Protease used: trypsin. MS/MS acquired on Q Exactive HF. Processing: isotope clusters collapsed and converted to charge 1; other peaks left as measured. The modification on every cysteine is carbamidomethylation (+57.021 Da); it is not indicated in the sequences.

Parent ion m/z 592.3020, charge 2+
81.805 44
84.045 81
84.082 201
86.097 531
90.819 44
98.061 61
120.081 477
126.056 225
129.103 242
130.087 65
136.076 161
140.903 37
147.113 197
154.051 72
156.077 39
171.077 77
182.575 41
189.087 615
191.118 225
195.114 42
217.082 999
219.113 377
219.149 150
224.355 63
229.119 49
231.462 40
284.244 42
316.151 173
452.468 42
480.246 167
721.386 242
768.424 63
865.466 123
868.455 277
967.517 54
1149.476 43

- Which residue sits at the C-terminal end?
  That is lysine (K).

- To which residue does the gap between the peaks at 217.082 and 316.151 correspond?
  The spacing of 99.069 matches valine (V), whose residue mass is 99.068.

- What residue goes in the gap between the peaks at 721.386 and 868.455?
  The residue matching the gap of 147.069 is phenylalanine (F), residue mass 147.068.

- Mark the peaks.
  84.05 [imm(E-H2O)], 84.08 [imm(K-NH3)], 86.10 [imm(L/I)], 120.08 [imm(F)], 129.10 [y1-H2O], 130.09 [y1-NH3], 147.11 [y1], 189.09 [a2], 217.08 [b2], 229.12 [internal-EV], 316.15 [b3], 480.25 [y4], 721.39 [y6], 868.46 [y7], 967.52 [y8]

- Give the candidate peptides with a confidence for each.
  SEVFLQGFEK
Confidence: 99%